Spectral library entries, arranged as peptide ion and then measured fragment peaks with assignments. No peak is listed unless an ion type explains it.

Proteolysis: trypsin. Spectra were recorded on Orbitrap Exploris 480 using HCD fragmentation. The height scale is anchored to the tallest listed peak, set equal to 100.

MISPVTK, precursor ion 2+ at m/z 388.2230
129.102 = 7% (y1-H2O)
130.086 = 3% (y1-NH3)
147.113 = 6% (y1)
157.098 = 5% (internal SP-CO)
169.134 = 7% (internal PV-CO)
185.092 = 8% (internal SP)
197.129 = 5% (internal PV)
201.124 = 3% (internal IS)
217.137 = 100% (a2)
222.646 = 2% (y4++)
230.149 = 5% (y2-H2O)
245.132 = 8% (b2)
248.160 = 30% (y2)
266.151 = 6% (internal SPV-H2O)
280.166 = 3% (internal ISP-H2O)
284.161 = 8% (internal SPV)
298.175 = 6% (internal ISP)
332.164 = 1% (b3)
347.230 = 4% (y3)
385.208 = 8% (internal SPVT)
397.243 = 1% (internal ISPV)
426.270 = 1% (y4-H2O)
444.282 = 25% (y4)
513.303 = 9% (y5-H2O)
531.313 = 60% (y5)
626.388 = 3% (y6-H2O)
644.397 = 24% (y6)
Confidence: 99%

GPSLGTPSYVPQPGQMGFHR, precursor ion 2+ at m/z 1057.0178
127.086 = 5% (a2)
136.076 = 1% (Y immonium)
155.081 = 3% (b2)
157.097 = 1% (internal PS-CO)
167.082 = 2% (internal PS-H2O)
175.119 = 6% (y1)
185.092 = 3% (internal PS)
224.103 = 6% (b3-H2O)
226.119 = 2% (internal PQ)
242.113 = 9% (b3)
312.178 = 2% (y2)
327.203 = 4% (a4)
330.145 = 3% (internal PSY-H2O)
337.188 = 4% (b4-H2O)
348.155 = 7% (internal PSY)
355.199 = 2% (b4)
380.193 = 2% (internal PQPG)
394.210 = 2% (b5-H2O)
412.220 = 2% (b5)
447.224 = 5% (internal PSYV)
485.272 = 5% (a6)
495.256 = 11% (b6-H2O)
513.266 = 4% (b6)
516.268 = 3% (y4)
577.779 = 3% (y10++)
592.309 = 1% (b7-H2O)
647.309 = 3% (y5)
672.334 = 1% (internal PSYVPQ)
679.340 = 1% (b8-H2O)
775.372 = 1% (y6)
800.888 = 3% (y14++)
842.404 = 4% (b9-H2O)
860.415 = 2% (b9)
912.416 = 3% (y8-NH3)
929.441 = 25% (y8)
941.472 = 7% (b10-H2O)
959.482 = 4% (b10)
1040.469 = 5% (y9-NH3)
1048.018 = 4% (precursor-H2O++)
1048.506 = 3% (precursor-NH3++)
1137.528 = 6% (y10-NH3)
1154.552 = 100% (y10)
1184.590 = 1% (b12)
1253.620 = 15% (y11)
1416.685 = 6% (y12)
1503.716 = 6% (y13)
1582.763 = 2% (y14-H2O)
1583.746 = 4% (y14-NH3)
1600.770 = 64% (y14)
1701.823 = 3% (y15)
1740.834 = 1% (y16-H2O)
1758.844 = 10% (y16)
1958.956 = 2% (y18)
Confidence: 99%